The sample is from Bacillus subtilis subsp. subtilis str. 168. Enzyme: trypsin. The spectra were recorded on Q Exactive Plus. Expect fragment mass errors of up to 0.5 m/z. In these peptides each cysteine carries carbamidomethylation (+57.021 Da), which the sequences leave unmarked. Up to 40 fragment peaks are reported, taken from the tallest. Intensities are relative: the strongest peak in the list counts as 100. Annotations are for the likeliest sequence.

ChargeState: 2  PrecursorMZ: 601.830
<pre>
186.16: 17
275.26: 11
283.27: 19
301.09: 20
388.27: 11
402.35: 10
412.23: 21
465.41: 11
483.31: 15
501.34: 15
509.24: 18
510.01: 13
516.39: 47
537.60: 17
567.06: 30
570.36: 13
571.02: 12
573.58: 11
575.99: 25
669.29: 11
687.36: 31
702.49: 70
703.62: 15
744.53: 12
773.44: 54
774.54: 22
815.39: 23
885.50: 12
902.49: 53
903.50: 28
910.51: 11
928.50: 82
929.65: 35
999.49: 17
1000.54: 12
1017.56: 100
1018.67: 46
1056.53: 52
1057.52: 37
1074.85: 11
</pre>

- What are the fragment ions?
  275.26 = y2 +KK | 388.27 = y3 +I | 516.39 = y5 +GA | 702.49 = y6 +W | 773.44 = y7 +A | 902.49 = y8 +E | 1017.56 = y9 +D | 509.24 = y9^2 | 573.58 = y10^2 +K | 186.16 = b2 +GK | 301.09 = b3 +D | 501.34 = b5 +EA | 687.36 = b6 +W | 815.39 = b8 +GA | 928.50 = b9 +I | 1056.53 = b10 +K | 885.50 = y8-NH3 | 999.49 = y9-H2O | 283.27 = b3-H2O | 412.23 = b4-H2O | 483.31 = b5-H2O | 669.29 = b6-H2O | 910.51 = b9-H2O | 703.62 = y6 M+1 | 774.54 = y7 M+1 | 903.50 = y8 M+1 | 929.65 = b9 M+1 | 1018.67 = y9 M+1 | 1057.52 = b10 M+1

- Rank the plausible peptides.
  {"GKDEAWGAIKK": "almost certain"}